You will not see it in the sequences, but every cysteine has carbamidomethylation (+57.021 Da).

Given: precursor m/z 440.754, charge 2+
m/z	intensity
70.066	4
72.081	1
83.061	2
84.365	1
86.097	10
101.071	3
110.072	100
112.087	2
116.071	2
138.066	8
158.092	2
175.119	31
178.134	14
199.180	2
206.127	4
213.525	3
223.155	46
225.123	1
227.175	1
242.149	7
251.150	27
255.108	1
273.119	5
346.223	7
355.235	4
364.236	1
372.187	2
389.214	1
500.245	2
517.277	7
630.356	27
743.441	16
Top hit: HLIQVDR
Estimated confidence: very high, 99%
Also possible: none
PTMs: none; Formula: C38H65N13O11; Bonds covered: 5 of 6; From protein: Large ribosomal subunit protein uL2 (rplB, A0A1I7ND60); Position in protein: 15-21; Neutral mass: 879.493 Da; Order not shown by the fragments: V5-D6
Ion assignments: y1 175.119 | y3 389.214 | y4 517.277 | y5 630.356 | y6 743.441 | b2 251.150 | b3 364.236 | y1-NH3 158.092 | y2-NH3 273.119 | y3-NH3 372.187 | y4-NH3 500.245 | b3-H2O 346.223 | a2 223.155 | LI-CO internal 199.180 | LI internal 227.175 | IQ internal 242.149 | LIQ internal 355.235 | imm V 72.081 | imm L/I 86.097 | imm Q 101.071 | imm H 110.072 | imm R-NH3 112.087

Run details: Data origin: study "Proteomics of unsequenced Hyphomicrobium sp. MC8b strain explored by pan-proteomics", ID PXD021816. The sample was sourced from Hyphomicrobium sp. MC8b. Conditions of this sample: strain: MC8b; material: cells; medium: mineral minimal medium; time: exponential phase; genome: PRJEB40967. Cleaved with trypsin. Instrument for these spectra: Q Exactive HF.